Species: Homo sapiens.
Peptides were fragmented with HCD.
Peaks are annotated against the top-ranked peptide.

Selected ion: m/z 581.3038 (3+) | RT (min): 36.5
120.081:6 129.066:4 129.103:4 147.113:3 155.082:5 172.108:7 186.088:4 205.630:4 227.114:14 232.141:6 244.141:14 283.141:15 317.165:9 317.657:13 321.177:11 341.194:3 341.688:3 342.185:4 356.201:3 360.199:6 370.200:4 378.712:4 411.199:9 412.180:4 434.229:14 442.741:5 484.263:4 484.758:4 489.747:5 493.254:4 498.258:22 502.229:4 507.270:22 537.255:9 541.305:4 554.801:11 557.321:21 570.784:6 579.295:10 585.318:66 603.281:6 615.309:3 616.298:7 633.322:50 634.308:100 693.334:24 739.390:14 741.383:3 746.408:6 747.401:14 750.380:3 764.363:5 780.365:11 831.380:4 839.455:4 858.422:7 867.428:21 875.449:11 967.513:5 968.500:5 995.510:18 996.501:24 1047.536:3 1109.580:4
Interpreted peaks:
  147.113 y(1)+
  321.177 y(3)+
  537.255 y(5)+
  634.308 y(6)+
  317.657 y(6)++
  875.449 y(8)+
  579.295 y(11)++
  244.141 b(2)+
  341.194 b(3)+
  585.318 b(5)+
  341.688 b(6)++
  739.390 b(7)+
  370.200 b(7)++
  434.229 b(8)++
  995.510 b(9)+
  498.258 b(9)++
  554.801 b(10)++
  129.103 y(1)-H2O+
  616.298 y(6)-H2O+
  858.422 y(8)-NH3+
  493.254 y(9)-H2O++
  570.784 y(11)-NH3++
  227.114 b(2)-NH3+
  489.747 b(9)-NH3++
  557.321 a(5)+
  967.513 a(9)+
  155.082 int(PG)
  186.088 int(GQ)
  283.141 int(PGQ)
  342.185 int(PPF)
  411.199 int(PGQQ)
  120.081 Imm-F
Rank 1: SRPPFPGQQIPSQ[Deamidated]SSK, 0.99
Modifications: deamidation on Q13
Elemental formula: C76H120N22O25
Precursor mass error: +5.8 ppm
Protein match: Aryl hydrocarbon receptor nuclear translocator 2 (ARNT2, Q9HBZ2)
Protein positions: 577-592
Measured neutral mass: 1740.890 Da
Residues the ladder does not order: S1-R2, P4-F5, S12-Q13